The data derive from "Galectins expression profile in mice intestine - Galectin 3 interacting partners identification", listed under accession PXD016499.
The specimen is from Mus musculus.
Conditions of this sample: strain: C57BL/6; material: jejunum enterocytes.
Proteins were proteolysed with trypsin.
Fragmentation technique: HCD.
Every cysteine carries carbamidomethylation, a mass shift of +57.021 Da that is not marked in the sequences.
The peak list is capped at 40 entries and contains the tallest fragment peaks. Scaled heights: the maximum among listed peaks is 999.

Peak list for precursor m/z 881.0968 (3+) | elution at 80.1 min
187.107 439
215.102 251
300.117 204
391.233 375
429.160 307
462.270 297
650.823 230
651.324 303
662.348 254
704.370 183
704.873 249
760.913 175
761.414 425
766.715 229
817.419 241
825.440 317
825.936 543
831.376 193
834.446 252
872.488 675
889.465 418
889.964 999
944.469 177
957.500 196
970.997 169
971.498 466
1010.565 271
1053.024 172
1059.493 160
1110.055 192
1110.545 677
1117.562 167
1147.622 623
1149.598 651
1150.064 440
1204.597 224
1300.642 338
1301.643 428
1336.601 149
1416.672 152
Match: DVEPPEHFILKNYDIQYFSMR
Probability: 0.90
Alternatives: none in contention
Mods: none | Molecular formula: C122H177N29O35S | Precursor error: +0.1 ppm | Matched intensity: 12% | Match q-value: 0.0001 | Protein: Arginase-2, mitochondrial (Arg2, O08691) | Residues: 200-220 | Precursor neutral mass: 2640.269 Da | Stretches of unproven order: D1-V2, P4-K11, N12-Y13, Q16-R21
Fragment ions: {"a2": 187.107, "b2": 215.102, "y18^3+": 766.715, "y6": 831.376, "y7": 944.469, "y8": 1059.493, "y10": 1336.601}
Likely interfering peptide: RIEVEQALAHPYLEQYYDPSDEPIAEAPFK, 4+, precursor 880.43. Ions: y3 391.233, y4 462.270, y6 662.348, y8 872.488, b9 1010.565, b10 1147.622, y12 1300.642